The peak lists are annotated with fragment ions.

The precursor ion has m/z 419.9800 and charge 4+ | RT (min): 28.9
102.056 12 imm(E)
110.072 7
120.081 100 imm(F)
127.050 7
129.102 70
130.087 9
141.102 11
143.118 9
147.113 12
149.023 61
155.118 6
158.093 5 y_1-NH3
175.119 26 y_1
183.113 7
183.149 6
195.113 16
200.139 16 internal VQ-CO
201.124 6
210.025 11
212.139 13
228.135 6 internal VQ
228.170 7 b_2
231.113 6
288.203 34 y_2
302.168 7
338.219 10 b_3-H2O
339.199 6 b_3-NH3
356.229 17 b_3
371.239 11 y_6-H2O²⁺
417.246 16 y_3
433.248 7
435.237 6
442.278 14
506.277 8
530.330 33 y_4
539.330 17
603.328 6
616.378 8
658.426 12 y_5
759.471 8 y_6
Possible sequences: {"KVQFGN[Deamidated]ENTKLELR": "50%", "KVQFGNEN[Deamidated]TKLELR": "45%"}
Source protein: RNA-binding protein 26 (RBM26, Q5T8P6)

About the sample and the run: This sample is of Homo sapiens origin. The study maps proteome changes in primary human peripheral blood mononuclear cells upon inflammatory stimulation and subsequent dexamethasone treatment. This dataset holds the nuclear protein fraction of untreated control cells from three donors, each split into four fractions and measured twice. Conditions of this sample: material: peripheral blood mononuclear cells; treatment: untreated control; extract: nuclear proteins; method: Q Exactive LC-MS/MS. Digestion enzyme: trypsin. Fragmentation type: HCD.